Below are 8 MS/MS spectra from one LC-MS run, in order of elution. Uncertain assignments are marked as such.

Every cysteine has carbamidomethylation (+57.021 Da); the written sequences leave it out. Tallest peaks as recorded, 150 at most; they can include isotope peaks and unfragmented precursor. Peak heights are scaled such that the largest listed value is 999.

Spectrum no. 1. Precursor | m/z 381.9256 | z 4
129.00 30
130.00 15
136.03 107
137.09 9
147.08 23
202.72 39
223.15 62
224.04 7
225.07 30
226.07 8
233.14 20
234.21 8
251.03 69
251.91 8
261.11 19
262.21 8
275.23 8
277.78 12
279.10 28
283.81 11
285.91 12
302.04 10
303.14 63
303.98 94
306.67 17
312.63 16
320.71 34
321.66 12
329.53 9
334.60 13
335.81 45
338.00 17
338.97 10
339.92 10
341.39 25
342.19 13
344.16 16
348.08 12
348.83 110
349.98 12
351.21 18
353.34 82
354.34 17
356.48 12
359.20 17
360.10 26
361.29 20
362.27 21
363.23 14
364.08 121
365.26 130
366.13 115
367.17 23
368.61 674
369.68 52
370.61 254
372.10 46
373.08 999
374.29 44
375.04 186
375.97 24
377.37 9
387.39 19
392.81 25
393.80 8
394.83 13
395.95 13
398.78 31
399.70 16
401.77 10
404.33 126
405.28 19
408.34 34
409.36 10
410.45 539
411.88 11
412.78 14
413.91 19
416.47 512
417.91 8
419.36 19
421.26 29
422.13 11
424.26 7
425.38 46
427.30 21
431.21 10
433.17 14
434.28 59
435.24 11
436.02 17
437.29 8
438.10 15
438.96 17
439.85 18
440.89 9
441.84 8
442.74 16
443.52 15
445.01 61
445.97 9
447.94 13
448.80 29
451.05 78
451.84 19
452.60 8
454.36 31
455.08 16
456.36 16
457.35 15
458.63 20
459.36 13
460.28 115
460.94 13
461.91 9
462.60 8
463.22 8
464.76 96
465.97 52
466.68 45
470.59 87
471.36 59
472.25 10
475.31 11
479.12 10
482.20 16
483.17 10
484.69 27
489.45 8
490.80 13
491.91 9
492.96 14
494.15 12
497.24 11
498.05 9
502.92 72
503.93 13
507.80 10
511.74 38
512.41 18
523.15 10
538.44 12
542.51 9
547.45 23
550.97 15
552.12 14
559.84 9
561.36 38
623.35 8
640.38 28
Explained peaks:
147.08	y1 +K
373.08	b6^2
416.47	b7^2 +S
404.33	y3-H2O
364.08	b6-H2O^2
405.28	y3-H2O M+1
Peptide call: EEDEQNSGDVFKK (0.45)

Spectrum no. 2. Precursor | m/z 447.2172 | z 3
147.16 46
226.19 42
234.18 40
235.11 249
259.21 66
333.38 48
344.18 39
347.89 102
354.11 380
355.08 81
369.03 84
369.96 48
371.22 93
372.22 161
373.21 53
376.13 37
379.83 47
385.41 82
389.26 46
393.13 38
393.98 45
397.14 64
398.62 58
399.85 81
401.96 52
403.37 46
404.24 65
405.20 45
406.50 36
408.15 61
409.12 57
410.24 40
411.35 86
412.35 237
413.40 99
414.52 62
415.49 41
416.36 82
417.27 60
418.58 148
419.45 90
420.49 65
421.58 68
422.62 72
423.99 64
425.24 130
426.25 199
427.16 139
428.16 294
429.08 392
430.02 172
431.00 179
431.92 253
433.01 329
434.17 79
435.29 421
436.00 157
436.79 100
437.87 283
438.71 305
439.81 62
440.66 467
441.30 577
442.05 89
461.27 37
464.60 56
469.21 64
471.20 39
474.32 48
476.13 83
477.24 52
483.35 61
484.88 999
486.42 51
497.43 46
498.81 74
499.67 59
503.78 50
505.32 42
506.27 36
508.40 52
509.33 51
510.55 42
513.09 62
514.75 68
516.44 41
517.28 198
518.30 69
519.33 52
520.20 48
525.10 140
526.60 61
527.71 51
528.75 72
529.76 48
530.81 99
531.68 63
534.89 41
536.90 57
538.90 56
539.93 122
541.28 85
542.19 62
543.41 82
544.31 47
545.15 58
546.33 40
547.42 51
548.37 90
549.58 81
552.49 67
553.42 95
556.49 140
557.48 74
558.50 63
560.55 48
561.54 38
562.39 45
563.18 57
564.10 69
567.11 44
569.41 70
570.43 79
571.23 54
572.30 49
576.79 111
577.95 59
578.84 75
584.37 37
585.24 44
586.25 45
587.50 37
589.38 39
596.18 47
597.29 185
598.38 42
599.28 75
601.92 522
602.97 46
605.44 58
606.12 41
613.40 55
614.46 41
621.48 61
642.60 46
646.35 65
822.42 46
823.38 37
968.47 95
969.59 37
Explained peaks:
147.16	y1 +K
517.28	y5
646.35	y6 +E
968.47	y9 +PPQ
484.88	y9^2
553.42	y10^2 +H
601.92	y11^2 +P
235.11	b2 +HP
372.22	b3 +H
469.21	b4 +P
347.89	b6^2 +PQ
412.35	b7^2 +E
539.93	b10^2 +PSA
597.29	b11^2 +D
354.11	b3-H2O
548.37	b5-H2O
530.81	b10-H2O^2
441.30	parent-H2O^3
355.08	b3-H2O M+1
373.21	b3 M+1
518.30	y5 M+1
969.59	y9 M+1
Peptide call: HPHPPQEPSADK (0.99)

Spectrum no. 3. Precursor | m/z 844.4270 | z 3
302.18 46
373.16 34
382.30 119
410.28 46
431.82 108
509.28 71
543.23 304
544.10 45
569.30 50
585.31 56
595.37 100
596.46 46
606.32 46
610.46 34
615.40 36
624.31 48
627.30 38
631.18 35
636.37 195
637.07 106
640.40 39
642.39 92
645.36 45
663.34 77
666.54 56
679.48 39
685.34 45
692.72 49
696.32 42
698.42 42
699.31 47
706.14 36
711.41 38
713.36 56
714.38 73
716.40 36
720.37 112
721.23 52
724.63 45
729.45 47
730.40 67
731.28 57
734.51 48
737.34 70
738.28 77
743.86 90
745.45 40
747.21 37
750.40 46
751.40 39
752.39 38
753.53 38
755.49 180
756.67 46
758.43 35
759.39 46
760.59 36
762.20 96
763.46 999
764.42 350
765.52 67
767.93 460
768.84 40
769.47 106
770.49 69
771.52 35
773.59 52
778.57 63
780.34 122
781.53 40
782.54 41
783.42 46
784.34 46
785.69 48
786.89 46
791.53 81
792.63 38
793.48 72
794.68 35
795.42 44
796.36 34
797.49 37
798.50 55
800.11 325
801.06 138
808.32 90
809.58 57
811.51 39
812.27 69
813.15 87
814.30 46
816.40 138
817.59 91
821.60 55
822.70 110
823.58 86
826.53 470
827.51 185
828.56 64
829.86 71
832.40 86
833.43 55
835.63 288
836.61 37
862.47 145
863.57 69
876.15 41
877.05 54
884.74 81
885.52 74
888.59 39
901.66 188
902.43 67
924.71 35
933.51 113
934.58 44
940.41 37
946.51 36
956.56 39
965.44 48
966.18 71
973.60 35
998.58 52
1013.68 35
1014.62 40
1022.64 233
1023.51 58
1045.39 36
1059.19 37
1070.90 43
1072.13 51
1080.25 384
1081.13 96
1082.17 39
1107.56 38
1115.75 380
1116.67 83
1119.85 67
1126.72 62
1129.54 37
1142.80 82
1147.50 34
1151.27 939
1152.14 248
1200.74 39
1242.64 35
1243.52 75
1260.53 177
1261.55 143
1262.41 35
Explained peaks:
595.37	y5
763.46	y7 +PA
382.30	y7^2
862.47	y8 +V
431.82	y8^2
933.51	y9 +A
636.37	y12^2 +PQL
901.66	y17^2
1022.64	y19^2 +NQ
1080.25	y20^2 +D
1115.75	y21^2 +A
1151.27	y22^2 +A
767.93	y22^3
302.18	b3 +MVA
373.16	b4 +A
730.40	b7 +DNQ
1147.50	b11
1260.53	b12 +L
800.11	b15^2 +PQL
826.53	b16-H2O^2
835.63	b16^2 or y16-NH3^2
596.46	y5 M+1
764.42	y7 M+1
863.57	y8 M+1
934.58	y9 M+1
1261.55	b12 M+1
Peptide call: MVAADNQDTSNLPQLAVPAPRVSH (0.99)

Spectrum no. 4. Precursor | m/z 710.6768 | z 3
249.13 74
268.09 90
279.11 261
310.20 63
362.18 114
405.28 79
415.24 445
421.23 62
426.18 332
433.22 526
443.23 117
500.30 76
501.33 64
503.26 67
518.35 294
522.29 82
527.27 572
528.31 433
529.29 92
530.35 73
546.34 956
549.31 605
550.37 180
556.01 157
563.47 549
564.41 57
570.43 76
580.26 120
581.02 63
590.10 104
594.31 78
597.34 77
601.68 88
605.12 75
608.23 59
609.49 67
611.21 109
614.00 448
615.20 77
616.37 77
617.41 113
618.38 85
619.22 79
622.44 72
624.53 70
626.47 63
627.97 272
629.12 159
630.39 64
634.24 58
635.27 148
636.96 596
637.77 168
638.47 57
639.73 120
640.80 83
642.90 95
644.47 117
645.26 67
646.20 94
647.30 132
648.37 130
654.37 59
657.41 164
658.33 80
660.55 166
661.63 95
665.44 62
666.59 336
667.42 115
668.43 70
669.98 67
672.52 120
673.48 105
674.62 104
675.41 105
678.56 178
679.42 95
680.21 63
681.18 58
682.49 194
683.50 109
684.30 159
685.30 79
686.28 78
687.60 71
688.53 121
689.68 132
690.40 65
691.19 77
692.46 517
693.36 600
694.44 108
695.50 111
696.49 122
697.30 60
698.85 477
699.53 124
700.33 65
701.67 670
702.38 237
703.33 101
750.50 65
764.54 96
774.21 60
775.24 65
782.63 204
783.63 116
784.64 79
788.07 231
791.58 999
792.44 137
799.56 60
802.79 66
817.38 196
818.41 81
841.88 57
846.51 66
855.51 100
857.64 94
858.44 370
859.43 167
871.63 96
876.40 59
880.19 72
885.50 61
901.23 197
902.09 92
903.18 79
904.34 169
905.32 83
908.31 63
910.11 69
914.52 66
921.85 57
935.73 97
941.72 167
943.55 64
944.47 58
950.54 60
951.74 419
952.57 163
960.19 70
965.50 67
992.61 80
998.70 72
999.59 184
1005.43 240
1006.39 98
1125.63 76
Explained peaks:
249.13	y2 +DD
362.18	y3 +L
817.38	y7
904.34	y8 +S
1005.43	y9 +T
636.96	y12^2 +PGL
791.58	y15^2 +PPD
855.51	y16^2 +Q
421.23	b4
549.31	b5 +Q
858.44	b8 +PPD
1125.63	b11 +PGL
563.47	b11^2
614.00	b12^2 +T
657.41	b13^2 +S
788.07	b15^2 +NF
941.72	b18^2 +GHL
666.59	b19^3 +D
550.37	b5 M+1
818.41	y7 M+1
859.43	b8 M+1
905.32	y8 M+1
1006.39	y9 M+1
Peptide call: GHLLQPPDPGLTSNFGHLDD (0.99)

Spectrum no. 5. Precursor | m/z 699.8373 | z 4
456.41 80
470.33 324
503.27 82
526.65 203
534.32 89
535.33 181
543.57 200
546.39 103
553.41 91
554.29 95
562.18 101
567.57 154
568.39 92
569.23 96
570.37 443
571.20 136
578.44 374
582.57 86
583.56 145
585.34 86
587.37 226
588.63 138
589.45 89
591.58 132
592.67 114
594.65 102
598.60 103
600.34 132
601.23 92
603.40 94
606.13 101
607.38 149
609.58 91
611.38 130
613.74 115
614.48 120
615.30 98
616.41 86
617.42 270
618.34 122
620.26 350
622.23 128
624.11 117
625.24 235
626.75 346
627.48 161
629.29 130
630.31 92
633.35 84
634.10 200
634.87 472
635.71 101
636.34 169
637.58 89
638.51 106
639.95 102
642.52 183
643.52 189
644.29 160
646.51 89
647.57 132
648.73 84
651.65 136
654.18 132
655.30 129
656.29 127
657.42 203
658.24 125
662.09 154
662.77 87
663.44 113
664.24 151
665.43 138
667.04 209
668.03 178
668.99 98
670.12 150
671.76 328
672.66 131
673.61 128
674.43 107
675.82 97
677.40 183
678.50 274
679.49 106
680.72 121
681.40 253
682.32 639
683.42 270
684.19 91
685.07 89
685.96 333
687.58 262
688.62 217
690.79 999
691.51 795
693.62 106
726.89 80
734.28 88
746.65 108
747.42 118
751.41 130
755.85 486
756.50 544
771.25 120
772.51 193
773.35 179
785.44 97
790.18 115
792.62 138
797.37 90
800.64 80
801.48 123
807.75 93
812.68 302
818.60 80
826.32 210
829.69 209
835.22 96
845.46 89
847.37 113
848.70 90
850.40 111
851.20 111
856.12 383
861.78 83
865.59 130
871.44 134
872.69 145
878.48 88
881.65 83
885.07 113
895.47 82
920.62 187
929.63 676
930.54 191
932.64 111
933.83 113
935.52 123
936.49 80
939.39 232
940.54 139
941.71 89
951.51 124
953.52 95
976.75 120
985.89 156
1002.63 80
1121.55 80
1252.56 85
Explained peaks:
546.39	y4
570.37	y9^2
1252.56	y10 +L
626.75	y10^2
691.51	y11^2 +E
755.85	y12^2 +E
812.68	y13^2 +L
856.12	y14^2 +S
620.26	y15^3 +F
826.32	b7
634.87	b11-H2O^2
470.33	b8^2 or y7^2
929.63	y15^2 or b16^2
939.39	y7 or b8
Peptide call: AEHNDCVIFSLEELSLHQQEIER (0.99)

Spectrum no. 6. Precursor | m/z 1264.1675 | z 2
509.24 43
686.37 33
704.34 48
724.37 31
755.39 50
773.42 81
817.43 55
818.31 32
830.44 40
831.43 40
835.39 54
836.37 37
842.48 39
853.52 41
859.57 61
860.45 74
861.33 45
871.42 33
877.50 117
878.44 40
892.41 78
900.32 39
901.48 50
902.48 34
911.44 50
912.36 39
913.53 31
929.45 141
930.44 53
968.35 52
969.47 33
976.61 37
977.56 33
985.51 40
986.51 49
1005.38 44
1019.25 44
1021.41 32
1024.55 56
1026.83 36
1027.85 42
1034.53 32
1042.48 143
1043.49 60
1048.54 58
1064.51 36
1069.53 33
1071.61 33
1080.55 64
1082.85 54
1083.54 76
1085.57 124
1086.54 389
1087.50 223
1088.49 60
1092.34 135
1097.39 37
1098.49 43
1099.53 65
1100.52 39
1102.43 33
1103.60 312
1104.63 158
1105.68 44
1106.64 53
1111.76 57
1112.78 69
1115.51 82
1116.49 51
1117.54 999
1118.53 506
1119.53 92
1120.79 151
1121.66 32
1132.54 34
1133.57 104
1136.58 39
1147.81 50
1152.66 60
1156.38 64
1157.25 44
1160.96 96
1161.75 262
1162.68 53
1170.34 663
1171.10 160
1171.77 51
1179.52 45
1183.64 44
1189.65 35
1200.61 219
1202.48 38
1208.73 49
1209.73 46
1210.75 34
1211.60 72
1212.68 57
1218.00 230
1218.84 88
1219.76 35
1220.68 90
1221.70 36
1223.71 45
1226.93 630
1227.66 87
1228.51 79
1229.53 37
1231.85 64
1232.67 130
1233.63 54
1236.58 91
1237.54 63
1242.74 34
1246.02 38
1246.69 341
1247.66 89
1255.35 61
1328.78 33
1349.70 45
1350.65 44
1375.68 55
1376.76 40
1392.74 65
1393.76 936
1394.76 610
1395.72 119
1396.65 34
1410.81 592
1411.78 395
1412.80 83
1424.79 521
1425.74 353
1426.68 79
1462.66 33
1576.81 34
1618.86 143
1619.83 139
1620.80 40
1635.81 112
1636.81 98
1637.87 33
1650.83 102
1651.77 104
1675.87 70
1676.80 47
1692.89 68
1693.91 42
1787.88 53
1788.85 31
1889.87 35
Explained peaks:
835.39	y8
892.41	y9 +G
1117.54	y11 +PQ
1424.79	y14 +PPL
1650.83	y16 +PE
1787.88	y17 +H
877.50	b8
1103.60	b10 +PE
1200.61	b11 +P
1410.81	b13 +PL
1635.81	b15 +PQ
1692.89	b16 +G
1092.34	b20^2
1120.79	b21^2 +G
1170.34	b22^2 +V
1226.93	b23^2 +L
817.43	y8-H2O
1099.53	y11-H2O
509.24	b5-NH3
859.57	b8-H2O
860.45	b8-NH3
1085.57	b10-H2O
1086.54	b10-NH3
1183.64	b11-NH3
1392.74	b13-H2O
1393.76	b13-NH3
1618.86	b15-NH3
1675.87	b16-NH3
818.31	y8-H2O M+1
836.37	y8 M+1
861.33	b8-NH3 M+1
878.44	b8 M+1
1087.50	b10-NH3 M+1
1104.63	b10 M+1
1118.53	y11 M+1
1394.76	b13-NH3 M+1
1411.78	b13 M+1
1425.74	y14 M+1
1619.83	b15-NH3 M+1
1636.81	b15 M+1
1651.77	y16 M+1
1676.80	b16-NH3 M+1
1693.91	b16 M+1
1788.85	y17 M+1
Peptide call: QGLQVLTHPEPPLPQGPYTEGVLG (0.99)

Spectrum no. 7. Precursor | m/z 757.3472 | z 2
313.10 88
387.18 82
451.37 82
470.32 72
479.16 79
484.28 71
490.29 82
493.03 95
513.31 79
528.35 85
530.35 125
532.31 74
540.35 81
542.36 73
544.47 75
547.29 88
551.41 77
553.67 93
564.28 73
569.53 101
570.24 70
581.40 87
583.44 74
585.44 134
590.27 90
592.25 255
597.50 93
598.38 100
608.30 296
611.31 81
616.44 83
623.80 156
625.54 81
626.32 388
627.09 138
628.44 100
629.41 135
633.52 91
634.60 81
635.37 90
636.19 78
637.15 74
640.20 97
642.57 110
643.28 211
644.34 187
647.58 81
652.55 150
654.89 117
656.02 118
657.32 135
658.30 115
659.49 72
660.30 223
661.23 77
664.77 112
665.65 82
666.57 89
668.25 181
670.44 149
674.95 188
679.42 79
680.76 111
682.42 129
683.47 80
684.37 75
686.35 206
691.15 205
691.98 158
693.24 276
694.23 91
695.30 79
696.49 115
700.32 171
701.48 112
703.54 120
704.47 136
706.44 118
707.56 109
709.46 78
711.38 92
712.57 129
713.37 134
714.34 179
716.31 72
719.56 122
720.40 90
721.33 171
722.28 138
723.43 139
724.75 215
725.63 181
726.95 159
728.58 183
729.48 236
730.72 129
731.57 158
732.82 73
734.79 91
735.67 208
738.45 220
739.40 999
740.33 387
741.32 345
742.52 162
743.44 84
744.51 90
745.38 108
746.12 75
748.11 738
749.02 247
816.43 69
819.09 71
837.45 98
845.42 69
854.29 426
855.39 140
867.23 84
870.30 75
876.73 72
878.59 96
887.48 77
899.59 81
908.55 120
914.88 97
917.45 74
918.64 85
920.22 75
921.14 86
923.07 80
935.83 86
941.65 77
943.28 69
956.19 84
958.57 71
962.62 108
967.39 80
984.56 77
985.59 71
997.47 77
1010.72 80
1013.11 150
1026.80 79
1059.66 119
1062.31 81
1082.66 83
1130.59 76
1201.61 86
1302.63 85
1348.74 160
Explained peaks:
313.10	y2 +FM(+15.99)
513.31	y4 +EA
741.32	y6 +NN
854.29	y7 +L
967.39	y8 +I
547.29	b5
660.30	b6 +I
887.48	b8 +LN
1130.59	b10 +NE
1201.61	b11 +A
1348.74	b12 +F
643.28	b6-NH3
870.30	b8-NH3
984.56	b9-NH3
748.11	parent-H2O^2
661.23	b6 M+1
855.39	y7 M+1
Peptide call: MMVANILNNEAFM(+15.99) (0.99)

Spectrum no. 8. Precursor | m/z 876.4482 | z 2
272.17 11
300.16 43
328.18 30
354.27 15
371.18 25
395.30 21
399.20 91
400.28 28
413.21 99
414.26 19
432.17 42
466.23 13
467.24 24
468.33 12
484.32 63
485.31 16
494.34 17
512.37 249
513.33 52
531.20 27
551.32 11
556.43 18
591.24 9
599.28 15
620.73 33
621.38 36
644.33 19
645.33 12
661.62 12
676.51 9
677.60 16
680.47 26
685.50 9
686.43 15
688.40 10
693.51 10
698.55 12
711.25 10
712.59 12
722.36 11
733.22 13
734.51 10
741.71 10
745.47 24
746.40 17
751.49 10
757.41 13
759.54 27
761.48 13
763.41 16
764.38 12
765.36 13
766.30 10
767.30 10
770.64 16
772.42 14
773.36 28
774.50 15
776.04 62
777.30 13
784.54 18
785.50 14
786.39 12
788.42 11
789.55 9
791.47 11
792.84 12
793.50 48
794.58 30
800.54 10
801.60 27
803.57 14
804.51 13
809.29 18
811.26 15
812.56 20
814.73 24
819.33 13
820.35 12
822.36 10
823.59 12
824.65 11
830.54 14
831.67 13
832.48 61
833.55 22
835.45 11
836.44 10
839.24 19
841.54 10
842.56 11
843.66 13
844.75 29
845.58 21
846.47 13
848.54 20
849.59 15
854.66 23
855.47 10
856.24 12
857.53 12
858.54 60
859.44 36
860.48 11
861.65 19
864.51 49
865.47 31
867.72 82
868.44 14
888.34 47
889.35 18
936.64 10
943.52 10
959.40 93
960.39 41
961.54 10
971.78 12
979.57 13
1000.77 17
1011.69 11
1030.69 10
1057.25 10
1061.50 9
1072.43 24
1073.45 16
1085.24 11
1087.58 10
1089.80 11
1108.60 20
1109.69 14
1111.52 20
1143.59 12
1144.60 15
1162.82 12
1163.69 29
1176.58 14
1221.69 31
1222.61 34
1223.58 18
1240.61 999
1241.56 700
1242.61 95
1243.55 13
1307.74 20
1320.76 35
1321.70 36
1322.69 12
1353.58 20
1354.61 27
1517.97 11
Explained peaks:
432.17	y3 +M(+15.99)EH
531.20	y4 +V
773.36	y6 +EL
888.34	y7 +D
959.40	y8 +A
1072.43	y9 +L
1240.61	y11 +PA
620.73	y11^2
328.18	b3 +LVD
399.20	b4 +A
512.37	b5 +I
680.47	b7 +PA
793.50	b8 +L
864.51	b9 +A
1221.69	b12 +DEL
1320.76	b13 +V
1222.61	y11-H2O
300.16	a3
371.18	a4
484.32	a5
867.72	parent-H2O^2
400.28	b4 M+1
774.50	y6 M+1
794.58	b8 M+1
865.47	b9 M+1
889.35	y7 M+1
960.39	y8 M+1
1073.45	y9 M+1
1223.58	y11-H2O M+1
1241.56	y11 M+1
1321.70	b13 M+1
Peptide call: LVDAIPALADELVM(+15.99)EH (0.99)

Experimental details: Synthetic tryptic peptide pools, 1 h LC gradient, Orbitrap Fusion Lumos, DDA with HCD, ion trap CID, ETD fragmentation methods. Recorded for this sample: run type: standard; material: synthetic tryptic peptide pool. MS/MS fragmentation: CID. MS2 resolution: low (0.5 m/z tolerance). The sample consists of synthetic peptides.